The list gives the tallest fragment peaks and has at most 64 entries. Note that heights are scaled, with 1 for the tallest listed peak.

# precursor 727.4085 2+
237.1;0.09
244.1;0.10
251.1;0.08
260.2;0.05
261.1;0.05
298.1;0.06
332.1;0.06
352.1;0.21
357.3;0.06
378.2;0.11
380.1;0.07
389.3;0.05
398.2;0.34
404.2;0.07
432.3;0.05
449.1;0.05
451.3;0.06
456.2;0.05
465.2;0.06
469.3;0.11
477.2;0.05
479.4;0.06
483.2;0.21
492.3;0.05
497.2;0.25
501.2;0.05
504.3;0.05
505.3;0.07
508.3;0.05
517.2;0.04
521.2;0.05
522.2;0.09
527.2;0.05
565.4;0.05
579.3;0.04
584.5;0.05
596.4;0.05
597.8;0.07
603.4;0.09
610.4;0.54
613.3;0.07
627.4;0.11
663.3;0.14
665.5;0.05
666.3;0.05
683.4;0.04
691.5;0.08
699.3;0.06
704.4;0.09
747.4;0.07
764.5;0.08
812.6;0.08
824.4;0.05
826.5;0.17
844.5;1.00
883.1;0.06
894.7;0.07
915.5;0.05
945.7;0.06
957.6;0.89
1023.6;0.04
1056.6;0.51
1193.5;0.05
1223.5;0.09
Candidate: FLHVLPTEQELK
How sure: very high
Modifications: none | Theoretical neutral mass: 1452.7977 Da | Precursor error: +3.3 ppm | Share of listed intensity explained: 54% | Bonds covered: 7 of 11 | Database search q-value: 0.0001 | Order not shown by the fragments: F1-H3, T7-E8, L11-K12
Peak annotations:
| m/z | ion |
|---|---|
| 260.2 | y_2 +LK |
| 389.3 | y_3 +E |
| 517.2 | y_4 +Q |
| 747.4 | y_6 +TE |
| 844.5 | y_7 +P |
| 957.6 | y_8 +L |
| 1056.6 | y_9 +V |
| 398.2 | b_3 +FLH |
| 497.2 | b_4 +V |
| 610.4 | b_5 +L |
| 826.5 | y_7-H2O |
| 244.1 | b_2-NH3 |
| 380.1 | b_3-H2O |
| 469.3 | a_4 |

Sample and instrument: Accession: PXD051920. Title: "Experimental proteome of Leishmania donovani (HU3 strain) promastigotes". Biological source: Leishmania donovani. Experimental condition: strain: HU3; material: promastigote cells; time: mid-logarithmic growth phase; medium: RPMI with 10% fetal bovine serum and hemin. Digest: trypsin. Measurements were performed with LTQ Orbitrap Velos as the instrument. Fragment masses are of low resolution, good to about 0.5 m/z.